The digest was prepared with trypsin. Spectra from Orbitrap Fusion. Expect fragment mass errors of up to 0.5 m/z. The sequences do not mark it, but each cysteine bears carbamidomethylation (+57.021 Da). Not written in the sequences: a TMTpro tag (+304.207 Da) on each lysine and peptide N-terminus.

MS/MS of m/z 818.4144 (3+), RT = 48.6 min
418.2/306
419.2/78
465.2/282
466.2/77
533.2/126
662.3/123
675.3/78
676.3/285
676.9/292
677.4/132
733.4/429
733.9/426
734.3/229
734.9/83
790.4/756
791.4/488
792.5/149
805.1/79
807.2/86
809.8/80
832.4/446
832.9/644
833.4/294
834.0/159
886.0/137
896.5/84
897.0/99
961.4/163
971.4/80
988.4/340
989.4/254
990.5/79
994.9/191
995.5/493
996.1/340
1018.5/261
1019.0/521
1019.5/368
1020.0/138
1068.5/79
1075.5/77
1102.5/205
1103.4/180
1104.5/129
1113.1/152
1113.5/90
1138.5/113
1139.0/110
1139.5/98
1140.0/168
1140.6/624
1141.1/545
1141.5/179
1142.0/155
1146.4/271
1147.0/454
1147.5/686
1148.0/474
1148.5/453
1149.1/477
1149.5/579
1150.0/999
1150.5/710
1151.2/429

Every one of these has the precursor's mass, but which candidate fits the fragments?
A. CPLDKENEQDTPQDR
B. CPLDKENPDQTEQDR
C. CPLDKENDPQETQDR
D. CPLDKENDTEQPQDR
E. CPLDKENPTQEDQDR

E, namely CPLDKENPTQEDQDR. b and y ions matched in the spectrum: 12 for A, 12 for B, 12 for C, 12 for D and 16 for E.

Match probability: 0.99
Ions assigned: y3 (418.2), y4 (533.2), y5 (662.3), y8 (988.4), y9 (1102.5), y14^2+ (995.5), b1 (465.2), b3 (675.3), b6^2+ (676.3), b7^2+ (733.4), b10^2+ (897.0), b11^2+ (961.4), b12^2+ (1019.0), b14^2+ (1140.0), y6 or b4 (790.4), y11^2+ or b9^2+ (832.4), y3 iso1 (419.2), b1 iso1 (466.2), y8 iso1 (989.4), y9 iso1 (1103.4)